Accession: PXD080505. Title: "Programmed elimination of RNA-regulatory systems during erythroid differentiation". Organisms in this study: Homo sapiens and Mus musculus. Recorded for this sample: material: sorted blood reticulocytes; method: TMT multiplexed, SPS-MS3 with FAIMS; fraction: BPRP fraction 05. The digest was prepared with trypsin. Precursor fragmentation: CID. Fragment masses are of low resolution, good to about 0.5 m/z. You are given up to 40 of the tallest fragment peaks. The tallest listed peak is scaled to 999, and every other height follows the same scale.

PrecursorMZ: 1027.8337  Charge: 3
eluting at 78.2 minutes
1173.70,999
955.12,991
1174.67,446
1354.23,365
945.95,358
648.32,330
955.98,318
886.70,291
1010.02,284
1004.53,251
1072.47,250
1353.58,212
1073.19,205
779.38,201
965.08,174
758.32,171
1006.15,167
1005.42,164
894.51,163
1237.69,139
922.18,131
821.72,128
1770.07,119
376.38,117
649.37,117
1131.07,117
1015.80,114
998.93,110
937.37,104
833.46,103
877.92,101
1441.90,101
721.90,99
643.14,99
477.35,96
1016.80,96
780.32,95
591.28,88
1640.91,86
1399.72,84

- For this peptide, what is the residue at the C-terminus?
  It is lysine (K).

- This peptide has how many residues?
  Residues: 22.

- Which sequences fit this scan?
  (tmt)-SVNLDQWTPEQIQC(cam)MQDMGNTK(tmt) (almost certain)

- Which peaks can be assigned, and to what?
  y1+	376.38
y2+	477.35
y3+	591.28
y4+	648.32
y4+ isotope	649.37
b5+	758.32
y5+	779.38
y5+ isotope	780.32
b6+	886.70
y6+	894.51
y14-H2O++	945.95
y14++	955.12
b14++	965.08
y7-H2O+	1004.53
y7-H2O+ isotope	1005.42
b7+	1072.47
b8+	1173.70
b8+ isotope	1174.67
b21++	1353.58
b10+	1399.72
b12+	1640.91

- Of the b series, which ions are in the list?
  b5, b6, b7, b8, b10, b12, b14 and b21.

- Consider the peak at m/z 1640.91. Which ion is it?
  The peak at m/z 1640.91 comes from b12+, that is, the first 12 residues (SVNLDQWTPEQI), charge 1+.